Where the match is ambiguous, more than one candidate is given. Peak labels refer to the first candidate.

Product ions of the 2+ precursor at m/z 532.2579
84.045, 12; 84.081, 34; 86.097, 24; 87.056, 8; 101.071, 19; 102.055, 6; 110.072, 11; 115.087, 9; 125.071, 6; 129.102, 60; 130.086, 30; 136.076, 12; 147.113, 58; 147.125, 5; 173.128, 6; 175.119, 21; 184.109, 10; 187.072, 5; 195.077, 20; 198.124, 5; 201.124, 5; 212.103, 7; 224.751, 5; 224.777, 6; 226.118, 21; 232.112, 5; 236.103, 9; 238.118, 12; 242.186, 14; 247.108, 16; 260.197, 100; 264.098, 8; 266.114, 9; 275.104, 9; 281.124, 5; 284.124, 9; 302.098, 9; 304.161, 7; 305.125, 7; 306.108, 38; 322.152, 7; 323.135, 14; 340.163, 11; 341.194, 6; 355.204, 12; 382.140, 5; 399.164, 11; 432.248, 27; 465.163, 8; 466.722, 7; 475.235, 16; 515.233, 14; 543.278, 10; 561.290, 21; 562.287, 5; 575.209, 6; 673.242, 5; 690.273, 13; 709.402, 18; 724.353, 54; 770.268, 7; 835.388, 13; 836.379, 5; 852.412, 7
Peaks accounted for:
- 147.113: y1
- 260.197: y2
- 432.248: y4
- 561.290: y5
- 724.353: y6
- 852.412: y7
- 475.235: y8++
- 212.103: b2
- 340.163: b3
- 129.102: y1-H2O
- 130.086: y1-NH3
- 242.186: y2-H2O
- 543.278: y5-H2O
- 835.388: y7-NH3
- 466.722: y8-NH3++
- 195.077: b2-NH3
- 322.152: b3-H2O
- 323.135: b3-NH3
- 87.056: a1
- 184.109: a2
- 187.072: int EG
- 198.124: int PQ-CO
- 226.118: int PQ
- 302.098: int EGD
- 465.163: int YEGD
- 690.273: int PQYEGD
- 84.045: Imm-E-H2O
- 84.081: Imm-K-NH3
- 86.097: Imm-L/I
- 101.071: Imm-Q
- 102.055: Imm-E
- 136.076: Imm-Y
Candidate: NPQYEGDLK
Confidence: 99%
Chemical formula: C46H70N12O17; Theoretical neutral mass: 1062.4982 Da; Explained intensity: 69%; Precursor neutral mass: 1062.501 Da; Order not fixed by the main ion series: G6-D7

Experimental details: Organism of origin: Streptomyces peucetius subsp. caesius. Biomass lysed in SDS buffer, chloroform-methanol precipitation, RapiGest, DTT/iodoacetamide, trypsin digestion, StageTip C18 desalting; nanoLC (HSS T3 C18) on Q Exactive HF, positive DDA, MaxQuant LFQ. The enzyme used for digestion was trypsin. Tandem mass spectra were obtained on Q Exactive HF by means of HCD fragmentation.